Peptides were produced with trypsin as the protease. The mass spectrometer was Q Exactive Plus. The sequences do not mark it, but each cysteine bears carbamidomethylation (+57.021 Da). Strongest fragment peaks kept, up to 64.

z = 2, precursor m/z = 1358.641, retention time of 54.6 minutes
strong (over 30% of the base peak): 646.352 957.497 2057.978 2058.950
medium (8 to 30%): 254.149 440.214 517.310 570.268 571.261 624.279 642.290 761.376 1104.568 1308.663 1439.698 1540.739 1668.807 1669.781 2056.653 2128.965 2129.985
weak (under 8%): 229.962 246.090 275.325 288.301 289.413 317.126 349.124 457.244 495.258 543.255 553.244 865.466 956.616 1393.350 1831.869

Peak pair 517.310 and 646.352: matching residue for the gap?
Measured gap 129.042 versus residue mass 129.043: a match to glutamate (E).

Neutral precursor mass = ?
That works out to 2715.267 Da: (m/z − 1.00728) × 2.

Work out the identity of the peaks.
ion	m/z
y4	517.310
y5	646.352
y6	761.376
y8	957.497
y9	1104.568
y11	1308.663
y12	1439.698
y13	1540.739
y15	1668.807
y16	1831.869
y18	2057.978
y19	2128.965
b5	457.244
b3-H2O	254.149
b5-NH3	440.214
b6-H2O	570.268
b6-NH3	571.261
b7-NH3	642.290
int. NM	246.090
int. ANM	317.126
y19 13C	2129.985

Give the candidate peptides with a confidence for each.
ATVANMAPEYGATMGFFPVDEQTLR
Confidence: confident, 99%

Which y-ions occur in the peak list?
y4, y5, y6, y8, y9, y11, y12, y13, y15, y16, y18 and y19.

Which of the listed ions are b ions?
b5.

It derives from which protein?
aconitate hydratase (TGGT1_226730, S7UWQ3), residues 453 to 477.